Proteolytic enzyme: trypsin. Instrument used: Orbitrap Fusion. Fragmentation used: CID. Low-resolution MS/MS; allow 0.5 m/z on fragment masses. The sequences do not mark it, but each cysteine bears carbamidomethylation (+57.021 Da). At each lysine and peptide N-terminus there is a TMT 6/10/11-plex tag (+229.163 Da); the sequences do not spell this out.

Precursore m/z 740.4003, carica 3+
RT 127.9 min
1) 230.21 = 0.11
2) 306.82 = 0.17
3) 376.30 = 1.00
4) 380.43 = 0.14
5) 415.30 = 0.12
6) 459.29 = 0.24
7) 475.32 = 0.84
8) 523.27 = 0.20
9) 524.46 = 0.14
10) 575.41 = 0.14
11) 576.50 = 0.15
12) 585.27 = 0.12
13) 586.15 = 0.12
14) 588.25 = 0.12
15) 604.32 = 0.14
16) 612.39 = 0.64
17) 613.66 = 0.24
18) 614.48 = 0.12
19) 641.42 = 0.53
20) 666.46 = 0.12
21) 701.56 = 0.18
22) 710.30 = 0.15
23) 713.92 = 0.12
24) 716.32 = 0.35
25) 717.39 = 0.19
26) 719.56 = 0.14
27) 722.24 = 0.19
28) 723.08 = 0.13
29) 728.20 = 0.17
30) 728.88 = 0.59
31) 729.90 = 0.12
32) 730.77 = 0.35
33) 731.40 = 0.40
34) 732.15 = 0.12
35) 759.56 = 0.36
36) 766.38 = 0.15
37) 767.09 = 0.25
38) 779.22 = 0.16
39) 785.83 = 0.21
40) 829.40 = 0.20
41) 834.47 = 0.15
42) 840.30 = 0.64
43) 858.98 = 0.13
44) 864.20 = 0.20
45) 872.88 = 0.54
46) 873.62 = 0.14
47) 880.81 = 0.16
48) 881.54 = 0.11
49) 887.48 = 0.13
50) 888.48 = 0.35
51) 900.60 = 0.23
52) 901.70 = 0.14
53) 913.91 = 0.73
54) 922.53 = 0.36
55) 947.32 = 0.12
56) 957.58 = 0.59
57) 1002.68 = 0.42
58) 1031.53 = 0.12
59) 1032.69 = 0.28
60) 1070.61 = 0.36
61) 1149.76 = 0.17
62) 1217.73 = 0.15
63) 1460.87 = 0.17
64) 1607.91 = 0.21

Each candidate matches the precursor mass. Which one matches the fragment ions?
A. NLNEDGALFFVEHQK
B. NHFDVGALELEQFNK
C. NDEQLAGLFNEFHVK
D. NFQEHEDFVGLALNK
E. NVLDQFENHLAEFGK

C, which is NDEQLAGLFNEFHVK. How many b and y ions does each candidate match? 5 for A, 3 for B, 23 for C, 2 for D and 3 for E.

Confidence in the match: 0.99
Assigned peaks: 306.82 is y3++, 376.30 is y1+, 380.43 is y4++, 459.29 is b2+, 475.32 is y2+, 575.41 is y7++, 588.25 is b3+, 612.39 is y3+, 666.46 is b10++, 716.32 is b4+, 717.39 is b4+ M+1, 730.77 is b11++, 759.56 is y4+, 829.40 is b5+, 864.20 is b13-H2O++, 872.88 is b13++, 888.48 is y5+, 900.60 is b6+, 901.70 is b6+ M+1, 922.53 is b14++, 957.58 is b7+, 1002.68 is y6+, 1070.61 is b8+, 1149.76 is y7+, 1217.73 is b9+, 1460.87 is b11+, 1607.91 is b12+